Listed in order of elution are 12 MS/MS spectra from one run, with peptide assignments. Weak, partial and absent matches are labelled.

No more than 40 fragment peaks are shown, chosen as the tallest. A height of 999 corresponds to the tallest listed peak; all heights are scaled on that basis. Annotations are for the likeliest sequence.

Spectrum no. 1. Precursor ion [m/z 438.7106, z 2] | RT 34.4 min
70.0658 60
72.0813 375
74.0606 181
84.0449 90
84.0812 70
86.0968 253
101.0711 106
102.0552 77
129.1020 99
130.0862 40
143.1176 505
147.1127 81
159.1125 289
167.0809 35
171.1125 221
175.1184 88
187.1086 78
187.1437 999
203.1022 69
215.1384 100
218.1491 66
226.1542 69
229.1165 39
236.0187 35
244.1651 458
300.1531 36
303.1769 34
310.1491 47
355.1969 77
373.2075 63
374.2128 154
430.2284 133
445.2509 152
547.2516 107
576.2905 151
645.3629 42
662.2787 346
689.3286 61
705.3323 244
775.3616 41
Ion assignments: 70.0658: imm. P, 74.0606: a1+, 84.0449: imm. E-H2O, 84.0812: imm. K-NH3, 86.0968: imm. L/I, 102.0552: imm. E, 129.1020: y1-H2O+, 130.0862: y1-NH3+, 147.1127: y1+, 187.1437: a2+, 215.1384: b2+, 226.1542: y2-H2O+, 229.1165: LD internal, 244.1651: y2+, 355.1969: y3-H2O+, 373.2075: y3+, 547.2516: y4+, 662.2787: y5+, 775.3616: y6+
Putative peptide: TLDC[+71.0371]EPK 0.90
PTMs: propionamide on C4; Theoretical neutral mass: 875.4059 Da; Backbone bonds with an ion: 6 of 6; Order not shown by the fragments: none

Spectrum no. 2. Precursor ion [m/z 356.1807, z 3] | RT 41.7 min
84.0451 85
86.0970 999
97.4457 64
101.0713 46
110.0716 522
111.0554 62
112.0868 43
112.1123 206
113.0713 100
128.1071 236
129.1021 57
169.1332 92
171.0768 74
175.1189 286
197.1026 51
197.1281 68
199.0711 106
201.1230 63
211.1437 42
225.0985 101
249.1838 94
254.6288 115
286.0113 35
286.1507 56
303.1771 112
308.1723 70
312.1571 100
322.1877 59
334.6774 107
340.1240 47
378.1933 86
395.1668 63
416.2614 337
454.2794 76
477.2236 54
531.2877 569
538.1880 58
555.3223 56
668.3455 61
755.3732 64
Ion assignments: 84.0451: imm. Q-NH3, 86.0970: imm. L/I, 101.0713: imm. Q, 110.0716: imm. H, 112.0868: imm. R-NH3, 112.1123: a1+, 169.1332: a2+, 175.1189: y1+, 197.1026: SH-CO internal, 197.1281: b2+, 225.0985: SH internal, 286.1507: y2-NH3+, 303.1771: y2+, 312.1571: b3+, 334.6774: y5++, 340.1240: DSH internal, 378.1933: y6++, 416.2614: y3+, 531.2877: y4+, 668.3455: y5+, 755.3732: y6+
Putative peptide: [+26.0157]-LGDSHDLQR 0.70

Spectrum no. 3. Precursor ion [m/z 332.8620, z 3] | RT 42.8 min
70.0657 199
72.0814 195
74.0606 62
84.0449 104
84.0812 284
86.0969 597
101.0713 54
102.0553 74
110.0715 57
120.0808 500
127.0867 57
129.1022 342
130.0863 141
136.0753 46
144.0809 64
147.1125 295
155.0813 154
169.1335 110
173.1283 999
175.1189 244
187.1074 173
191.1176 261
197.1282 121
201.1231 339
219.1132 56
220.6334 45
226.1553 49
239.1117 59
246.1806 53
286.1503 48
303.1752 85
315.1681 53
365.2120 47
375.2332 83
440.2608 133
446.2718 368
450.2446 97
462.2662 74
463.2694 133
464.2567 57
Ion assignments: no ion series assigned
Putative peptide: unassigned

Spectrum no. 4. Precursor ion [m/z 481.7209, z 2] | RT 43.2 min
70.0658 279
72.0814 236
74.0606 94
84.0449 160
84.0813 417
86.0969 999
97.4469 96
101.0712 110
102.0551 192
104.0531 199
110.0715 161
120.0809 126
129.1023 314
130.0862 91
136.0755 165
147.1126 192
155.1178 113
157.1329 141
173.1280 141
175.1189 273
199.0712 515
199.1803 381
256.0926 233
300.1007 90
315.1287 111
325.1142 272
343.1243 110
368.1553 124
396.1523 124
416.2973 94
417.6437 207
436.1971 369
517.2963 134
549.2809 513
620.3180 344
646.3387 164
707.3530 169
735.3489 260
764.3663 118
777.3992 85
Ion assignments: 74.0606: a1+, 86.0969: imm. L/I, 175.1189: y1+, 199.0712: b2+, 256.0926: b3+, 315.1287: a4+, 325.1142: b4-H2O+, 343.1243: b4+, 396.1523: b5-H2O+, 436.1971: y3+, 549.2809: y4+, 620.3180: y5+, 707.3530: y6+, 764.3663: y7+
Putative peptide: TN[-17.0265]GSALC[+57.0215]TR 0.75

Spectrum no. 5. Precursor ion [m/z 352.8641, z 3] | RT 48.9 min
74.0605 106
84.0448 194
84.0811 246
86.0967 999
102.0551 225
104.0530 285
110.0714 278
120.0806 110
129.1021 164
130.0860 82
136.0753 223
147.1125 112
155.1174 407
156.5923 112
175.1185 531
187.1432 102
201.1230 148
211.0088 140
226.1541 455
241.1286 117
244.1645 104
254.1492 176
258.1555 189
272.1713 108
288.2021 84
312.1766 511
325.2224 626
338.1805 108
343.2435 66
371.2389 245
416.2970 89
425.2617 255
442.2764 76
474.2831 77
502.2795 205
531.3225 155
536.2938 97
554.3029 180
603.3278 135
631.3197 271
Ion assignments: 74.0605: a1+, 84.0448: imm. E-H2O, 86.0967: imm. L/I, 102.0551: imm. E, 104.0530: imm. M, 110.0714: imm. H, 156.5923: y2++, 175.1185: y1+, 241.1286: b2-NH3+, 258.1555: b2+, 312.1766: y2+, 343.2435: a3+, 371.2389: b3+, 425.2617: y3+, 474.2831: a4+, 502.2795: b4+, 536.2938: y4-H2O+, 554.3029: y4+, 603.3278: a5+, 631.3197: b5+
Putative peptide: TRLMELHR picked at isotope +1 0.99
PTMs: none; Theoretical neutral mass: 1054.5706 Da; Backbone bonds with an ion: 6 of 7; Protein match: Spectrin alpha chain, non-erythrocytic 1 (Sptan1, P16546); Order not shown by the fragments: T1-R2

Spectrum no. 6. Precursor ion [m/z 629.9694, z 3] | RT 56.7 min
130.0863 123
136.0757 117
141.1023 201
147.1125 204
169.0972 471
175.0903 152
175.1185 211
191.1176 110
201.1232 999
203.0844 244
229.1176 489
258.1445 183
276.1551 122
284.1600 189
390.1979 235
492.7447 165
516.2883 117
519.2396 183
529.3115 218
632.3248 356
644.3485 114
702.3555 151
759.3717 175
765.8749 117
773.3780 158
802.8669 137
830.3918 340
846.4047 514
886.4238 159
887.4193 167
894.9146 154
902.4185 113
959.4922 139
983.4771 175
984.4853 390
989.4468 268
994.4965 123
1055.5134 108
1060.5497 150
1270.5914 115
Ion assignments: 130.0863: y1-NH3+, 147.1125: y1+, 201.1232: a2+, 229.1176: b2+, 258.1445: y2-H2O+, 276.1551: y2+, 390.1979: y3+, 519.2396: y4+, 632.3248: y5+, 765.8749: y12++, 830.3918: y13++, 894.9146: y14++
Putative peptide: VEEEEERNQILQ[+0.9840]NEK 0.90; or VEEEEERNQILQN[+0.9840]EK 0.10
These differ only in where the modification sits.
PTMs: deamidation on Q12; Theoretical neutral mass: 1886.8858 Da; Backbone bonds with an ion: 8 of 14; Protein match: Myosin-10 (Myh10, Q61879); Order not shown by the fragments: E4-I10

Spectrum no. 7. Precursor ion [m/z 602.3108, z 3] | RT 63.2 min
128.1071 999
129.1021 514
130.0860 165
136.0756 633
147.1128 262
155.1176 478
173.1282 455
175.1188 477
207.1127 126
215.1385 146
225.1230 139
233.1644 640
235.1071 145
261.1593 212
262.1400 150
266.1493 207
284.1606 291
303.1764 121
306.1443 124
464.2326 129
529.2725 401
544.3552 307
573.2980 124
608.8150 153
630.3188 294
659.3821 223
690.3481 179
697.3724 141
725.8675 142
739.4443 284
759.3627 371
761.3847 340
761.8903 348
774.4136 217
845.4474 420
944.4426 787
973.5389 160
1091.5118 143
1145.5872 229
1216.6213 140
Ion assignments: 128.1071: a1+, 136.0756: imm. Y, 175.1188: y1+, 207.1127: AY-CO internal, 235.1071: AY internal, 266.1493: b2-H2O+, 284.1606: b2+, 306.1443: AAY internal, 544.3552: y4+, 573.2980: y10++, 608.8150: y11++, 659.3821: y5+, 690.3481: y12++, 725.8675: y13++, 761.3847: y14++, 761.8903: y14++ isotope, 774.4136: y6+, 845.4474: y7+, 973.5389: y8+, 1145.5872: y10+, 1216.6213: y11+
Putative peptide: [+42.0106]-LQAAYAGDKADDIQKR 0.75

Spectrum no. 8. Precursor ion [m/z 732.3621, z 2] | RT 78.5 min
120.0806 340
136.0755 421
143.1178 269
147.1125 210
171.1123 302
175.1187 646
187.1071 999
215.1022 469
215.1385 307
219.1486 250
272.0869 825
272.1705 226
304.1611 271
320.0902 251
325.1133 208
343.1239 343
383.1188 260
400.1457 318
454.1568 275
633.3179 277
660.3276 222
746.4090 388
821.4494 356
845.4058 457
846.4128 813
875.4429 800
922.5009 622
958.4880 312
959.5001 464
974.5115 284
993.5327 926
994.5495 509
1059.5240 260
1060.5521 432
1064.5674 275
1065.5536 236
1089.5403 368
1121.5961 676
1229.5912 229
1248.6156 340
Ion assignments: no ion series assigned
Putative peptide: none found

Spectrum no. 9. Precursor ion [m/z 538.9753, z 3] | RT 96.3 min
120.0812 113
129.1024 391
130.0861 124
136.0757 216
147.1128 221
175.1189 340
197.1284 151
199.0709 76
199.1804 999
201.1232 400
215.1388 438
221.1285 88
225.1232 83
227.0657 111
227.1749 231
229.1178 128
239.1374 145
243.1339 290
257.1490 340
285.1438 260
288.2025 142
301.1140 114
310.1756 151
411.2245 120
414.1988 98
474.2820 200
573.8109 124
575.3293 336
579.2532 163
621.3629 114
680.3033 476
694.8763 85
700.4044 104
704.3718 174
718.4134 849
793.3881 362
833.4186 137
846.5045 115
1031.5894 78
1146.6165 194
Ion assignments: 129.1024: y1-H2O+, 130.0861: y1-NH3+, 136.0757: imm. Y, 147.1128: y1+, 197.1284: LT-H2O internal, 199.1804: a2+, 201.1232: LN[+0.9840]-CO internal, 215.1388: LT internal, 225.1232: IE-H2O internal, 227.1749: b2+, 229.1178: LN[+0.9840] internal, 243.1339: IE internal, 301.1140: N[+0.9840]GQ internal, 310.1756: y2+, 411.2245: y3+, 414.1988: LN[+0.9840]GQ internal, 573.8109: y10++, 621.3629: y5+, 694.8763: y12++, 700.4044: y6-H2O+, 718.4134: y6+, 846.5045: y7+, 1031.5894: y9+, 1146.6165: y10+
Putative peptide: IIELN[+0.9840]GQKPPLTYK 0.98
PTMs: deamidation on N5; Theoretical neutral mass: 1613.9029 Da; Backbone bonds with an ion: 9 of 13; Protein match: Cryptochrome-2 (Cry2, Q9R194); Order not shown by the fragments: E3-L4, G6-Q7, P10-L11

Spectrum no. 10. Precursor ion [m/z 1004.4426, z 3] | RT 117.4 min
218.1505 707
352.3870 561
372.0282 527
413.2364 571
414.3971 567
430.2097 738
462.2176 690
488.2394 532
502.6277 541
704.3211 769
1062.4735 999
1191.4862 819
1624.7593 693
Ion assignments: 218.1505: y2+, 430.2097: b4+, 462.2176: y4+, 704.3211: y6+, 1062.4735: y9+
Putative peptide: TAAWVLNNGQYEEDVEETEQNQDEAK picked at isotope +1 0.30; or TAAWVLNN[+0.9840]GQYEEDVEETEQNQDEAK 0.25
The extra dalton could be deamidation or an isotope peak.

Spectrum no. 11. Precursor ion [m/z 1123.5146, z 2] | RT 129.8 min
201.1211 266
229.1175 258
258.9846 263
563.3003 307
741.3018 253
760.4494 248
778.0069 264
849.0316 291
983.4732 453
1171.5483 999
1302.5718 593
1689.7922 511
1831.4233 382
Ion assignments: 201.1211: a2+, 229.1175: b2+, 563.3003: y5+, 983.4732: y9+, 1171.5483: y11+, 1302.5718: y12+
Putative peptide: DLNSQADSLMTSSAFDTSQ[+0.9840]VK 0.85
PTMs: deamidation on Q19; Theoretical neutral mass: 2245.0056 Da; Backbone bonds with an ion: 5 of 20; Protein match: Spectrin alpha chain, non-erythrocytic 1 (Sptan1, P16546); Order not shown by the fragments: D1-L2, N3-L9, T11-S12, S13-D16, T17-K21

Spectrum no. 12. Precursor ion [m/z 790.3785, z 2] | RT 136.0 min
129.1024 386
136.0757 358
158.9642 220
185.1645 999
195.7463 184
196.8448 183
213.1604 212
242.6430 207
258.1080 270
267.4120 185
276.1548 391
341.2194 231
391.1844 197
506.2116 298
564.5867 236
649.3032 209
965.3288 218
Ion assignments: 185.1645: a2+, 213.1604: b2+, 258.1080: QE internal, 276.1548: y2+, 341.2194: b3+, 391.1844: y3+, 506.2116: y4+
Putative peptide: VLQELEDFVDDKE picked at isotope +1 0.90
PTMs: none; Theoretical neutral mass: 1577.7461 Da; Backbone bonds with an ion: 5 of 12; Protein match: Protein LRATD1 (Lratd1, Q9D650); Order not shown by the fragments: V1-L2, E4-V9, K12-E13

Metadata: Sample: Mus musculus. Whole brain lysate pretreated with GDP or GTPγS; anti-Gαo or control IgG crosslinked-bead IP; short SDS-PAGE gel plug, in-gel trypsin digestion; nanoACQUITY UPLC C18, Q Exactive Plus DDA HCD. Experimental condition: material: whole brain lysate immunoprecipitate; treatment: control IgG IP; extract: gel plug in-gel tryptic digest. The digestion used trypsin. Setup: Q Exactive Plus, HCD.